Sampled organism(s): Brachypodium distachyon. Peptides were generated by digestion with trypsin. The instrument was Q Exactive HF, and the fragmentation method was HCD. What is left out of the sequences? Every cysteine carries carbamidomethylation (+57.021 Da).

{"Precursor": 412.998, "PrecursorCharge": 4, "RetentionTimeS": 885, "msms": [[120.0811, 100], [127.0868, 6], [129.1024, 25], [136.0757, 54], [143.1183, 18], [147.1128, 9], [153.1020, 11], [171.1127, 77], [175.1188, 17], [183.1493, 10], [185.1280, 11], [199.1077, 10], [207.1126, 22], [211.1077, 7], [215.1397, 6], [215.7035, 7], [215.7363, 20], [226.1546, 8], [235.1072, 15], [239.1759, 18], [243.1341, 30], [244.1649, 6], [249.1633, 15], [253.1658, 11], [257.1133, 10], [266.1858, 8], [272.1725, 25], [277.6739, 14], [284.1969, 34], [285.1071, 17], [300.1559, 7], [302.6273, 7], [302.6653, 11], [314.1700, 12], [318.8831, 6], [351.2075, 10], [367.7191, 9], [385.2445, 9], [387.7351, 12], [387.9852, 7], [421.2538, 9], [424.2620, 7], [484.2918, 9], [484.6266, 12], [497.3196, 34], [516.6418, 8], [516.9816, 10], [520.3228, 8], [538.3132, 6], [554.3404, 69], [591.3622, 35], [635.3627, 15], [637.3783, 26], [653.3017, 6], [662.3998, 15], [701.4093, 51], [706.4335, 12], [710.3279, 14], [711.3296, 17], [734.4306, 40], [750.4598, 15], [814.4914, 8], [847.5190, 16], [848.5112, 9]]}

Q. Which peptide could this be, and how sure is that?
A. TPLRPGGGVIFGPKPR
Match confidence: 0.99
Also possible: none in contention

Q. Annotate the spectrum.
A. 120.0811: F immonium | 171.1127: a_2 | 554.3404: y_5 | 701.4093: y_6 | 497.3196: y_4 | 284.1969: a_3 | 272.1725: y_2 | 175.1188: y_1 | 249.1633: y_4(2+) | 277.6739: y_5(2+) | 484.6266: y_14(3+) isotope | 387.7351: y_15(4+) | 199.1077: b_2 | 351.2075: y_6(2+) | 484.2918: y_14(3+) | 516.6418: y_15(3+) | 226.1546: internal PK | 814.4914: y_7 | 387.9852: y_15(4+) isotope